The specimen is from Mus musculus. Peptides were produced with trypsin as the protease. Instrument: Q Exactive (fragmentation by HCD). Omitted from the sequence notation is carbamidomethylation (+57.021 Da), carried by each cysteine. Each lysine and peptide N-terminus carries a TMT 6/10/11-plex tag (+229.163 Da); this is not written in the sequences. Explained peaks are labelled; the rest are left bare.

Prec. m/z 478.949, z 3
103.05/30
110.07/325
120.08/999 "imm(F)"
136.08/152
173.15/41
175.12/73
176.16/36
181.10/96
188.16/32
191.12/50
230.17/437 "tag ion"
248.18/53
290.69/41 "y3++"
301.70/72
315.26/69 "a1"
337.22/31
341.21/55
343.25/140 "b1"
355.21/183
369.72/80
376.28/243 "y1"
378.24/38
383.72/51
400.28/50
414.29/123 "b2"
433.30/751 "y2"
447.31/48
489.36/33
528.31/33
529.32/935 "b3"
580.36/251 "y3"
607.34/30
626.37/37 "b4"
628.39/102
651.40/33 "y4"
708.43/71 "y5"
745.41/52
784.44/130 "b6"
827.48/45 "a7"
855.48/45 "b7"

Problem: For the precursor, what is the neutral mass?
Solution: 1433.825 Da, calculated as (m/z − 1.00728) × 3.

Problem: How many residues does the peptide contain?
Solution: Residues: 10.

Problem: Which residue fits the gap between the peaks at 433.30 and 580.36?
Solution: Difference 147.06, in line with phenylalanine (F) (residue mass 147.07).

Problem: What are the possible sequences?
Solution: LADPTGAFGK [almost certain]

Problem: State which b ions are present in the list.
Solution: b1, b2, b3, b4, b6 and b7.

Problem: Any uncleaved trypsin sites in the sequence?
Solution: No missed cleavages.

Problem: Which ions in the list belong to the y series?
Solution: y1, y2, y3, y4 and y5.

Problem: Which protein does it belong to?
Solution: Peroxiredoxin-5, mitochondrial (Prdx5, P99029), residues 146 to 155.